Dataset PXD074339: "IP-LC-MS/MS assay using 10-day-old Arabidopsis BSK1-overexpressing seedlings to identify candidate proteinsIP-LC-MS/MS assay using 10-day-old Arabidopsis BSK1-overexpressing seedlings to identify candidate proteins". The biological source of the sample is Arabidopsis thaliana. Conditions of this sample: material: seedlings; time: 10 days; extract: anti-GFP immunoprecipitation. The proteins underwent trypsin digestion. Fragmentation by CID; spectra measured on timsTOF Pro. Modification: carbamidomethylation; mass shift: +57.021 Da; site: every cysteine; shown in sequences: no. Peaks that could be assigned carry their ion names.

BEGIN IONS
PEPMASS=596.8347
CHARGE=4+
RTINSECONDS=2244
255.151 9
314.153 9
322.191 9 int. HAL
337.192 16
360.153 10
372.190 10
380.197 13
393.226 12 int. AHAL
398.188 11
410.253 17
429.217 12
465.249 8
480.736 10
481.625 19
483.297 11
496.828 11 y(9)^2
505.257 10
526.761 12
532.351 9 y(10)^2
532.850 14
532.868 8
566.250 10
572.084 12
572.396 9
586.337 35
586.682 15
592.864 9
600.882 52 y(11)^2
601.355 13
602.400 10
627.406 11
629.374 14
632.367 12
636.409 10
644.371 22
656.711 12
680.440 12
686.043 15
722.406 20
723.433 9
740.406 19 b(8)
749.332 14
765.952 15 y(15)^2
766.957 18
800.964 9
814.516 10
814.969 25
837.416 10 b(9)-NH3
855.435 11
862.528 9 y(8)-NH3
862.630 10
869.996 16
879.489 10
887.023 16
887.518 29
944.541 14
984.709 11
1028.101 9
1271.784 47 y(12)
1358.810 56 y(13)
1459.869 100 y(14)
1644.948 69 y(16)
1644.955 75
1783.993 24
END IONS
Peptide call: TPISGGVQNATSAHALPRPALAVR 90%
Mods: none; Chemical formula: C103H174N34O31; Calculated mass: 2383.3084 Da; Precursor mass error: +0.5 ppm; Share of listed intensity explained: 36%; Backbone bonds with an ion: 8 of 23; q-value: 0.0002; Neutral mass: 2383.310 Da; Order taken from the database: T1-Q8, L16-R24